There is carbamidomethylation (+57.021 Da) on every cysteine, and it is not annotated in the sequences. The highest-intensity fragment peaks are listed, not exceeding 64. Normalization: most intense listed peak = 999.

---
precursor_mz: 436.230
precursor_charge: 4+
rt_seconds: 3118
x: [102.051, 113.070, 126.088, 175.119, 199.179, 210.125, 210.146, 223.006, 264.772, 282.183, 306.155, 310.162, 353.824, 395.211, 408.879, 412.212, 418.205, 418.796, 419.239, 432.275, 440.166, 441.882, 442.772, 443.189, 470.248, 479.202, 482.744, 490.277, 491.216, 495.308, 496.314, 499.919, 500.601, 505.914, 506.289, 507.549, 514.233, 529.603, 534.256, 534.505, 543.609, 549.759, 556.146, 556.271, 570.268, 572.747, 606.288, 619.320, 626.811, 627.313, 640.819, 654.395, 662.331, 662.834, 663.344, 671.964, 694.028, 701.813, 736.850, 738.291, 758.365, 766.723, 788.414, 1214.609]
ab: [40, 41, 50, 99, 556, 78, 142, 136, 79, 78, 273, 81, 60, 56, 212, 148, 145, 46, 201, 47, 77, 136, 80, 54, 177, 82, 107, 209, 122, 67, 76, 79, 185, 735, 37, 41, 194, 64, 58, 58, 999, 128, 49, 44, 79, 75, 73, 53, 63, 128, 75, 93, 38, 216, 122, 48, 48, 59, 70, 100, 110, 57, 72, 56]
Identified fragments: none
Peptide matches: no peptide assigned
Observed mass: 1740.891 Da

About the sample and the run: Sample: Homo sapiens. Conditions of this sample: strain: HepaRG; material: differentiated HepaRG cells. The protease here was trypsin. Measurements were performed with 6550 iFunnel Q-TOF LC/MS as the instrument.